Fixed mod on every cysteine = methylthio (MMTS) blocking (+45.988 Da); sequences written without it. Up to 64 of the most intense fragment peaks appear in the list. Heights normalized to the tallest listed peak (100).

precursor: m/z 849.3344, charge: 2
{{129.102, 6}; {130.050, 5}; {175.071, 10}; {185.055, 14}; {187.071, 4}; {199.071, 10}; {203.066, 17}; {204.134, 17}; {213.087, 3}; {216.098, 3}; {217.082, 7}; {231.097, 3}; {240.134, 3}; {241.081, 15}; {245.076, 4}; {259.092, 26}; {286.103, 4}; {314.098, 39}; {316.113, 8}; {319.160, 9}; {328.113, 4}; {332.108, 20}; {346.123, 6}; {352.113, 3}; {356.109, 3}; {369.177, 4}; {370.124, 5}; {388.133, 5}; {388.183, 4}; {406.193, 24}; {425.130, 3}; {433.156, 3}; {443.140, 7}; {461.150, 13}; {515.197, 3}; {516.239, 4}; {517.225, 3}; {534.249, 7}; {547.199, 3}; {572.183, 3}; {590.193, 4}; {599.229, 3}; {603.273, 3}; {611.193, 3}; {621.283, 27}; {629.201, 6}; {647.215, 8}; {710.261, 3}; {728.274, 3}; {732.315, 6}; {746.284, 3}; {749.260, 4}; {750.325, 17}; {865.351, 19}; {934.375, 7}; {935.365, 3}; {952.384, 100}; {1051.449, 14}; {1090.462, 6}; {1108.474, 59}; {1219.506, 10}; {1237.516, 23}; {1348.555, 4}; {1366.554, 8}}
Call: DSEEEGVSDESQSDGK
Conf.: 99%
Elemental formula: C64H100N18O36
Calculated monoisotopic mass: 1696.6548 Da
Precursor mass error: -0.3 ppm
Cleavages seen: 13 of 15
Observed mass: 1696.654 Da
Stretches of unproven order: D1-S2, G15-K16
Fragment annotation: 204.134 y2 +GK, 319.160 y3 +D, 406.193 y4 +S, 534.249 y5 +Q, 621.283 y6 +S, 750.325 y7 +E, 865.351 y8 +D, 952.384 y9 +S, 1051.449 y10 +V, 1108.474 y11 +G, 1237.516 y12 +E, 1366.554 y13 +E, 203.066 b2 +DS, 332.108 b3 +E, 461.150 b4 +E, 590.193 b5 +E, 647.215 b6 +G, 746.284 b7 +V, 129.102 y1-H2O, 388.183 y4-H2O, 516.239 y5-H2O, 517.225 y5-NH3, 603.273 y6-H2O, 732.315 y7-H2O, 934.375 y9-H2O, 935.365 y9-NH3, 1090.462 y11-H2O, 1219.506 y12-H2O, 1348.555 y13-H2O, 185.055 b2-H2O, 314.098 b3-H2O, 443.140 b4-H2O, 572.183 b5-H2O, 629.201 b6-H2O, 728.274 b7-H2O, 175.071 a2, 433.156 a4, 187.071 int. EG, 199.071 int. SE-H2O, 216.098 int. SQ, 217.082 int. SE, 231.097 int. EE-CO, 241.081 int. EE-H2O, 245.076 int. DE, 259.092 int. EE, 316.113 int. EEG, 328.113 int. SEE-H2O, 346.123 int. SEE, 370.124 int. EEE-H2O, 388.133 int. EEE

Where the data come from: Sample organism: Marchantia polymorpha. Proteins were proteolysed with trypsin. Instrument used: Orbitrap Exploris 480. Fragmentation used: HCD.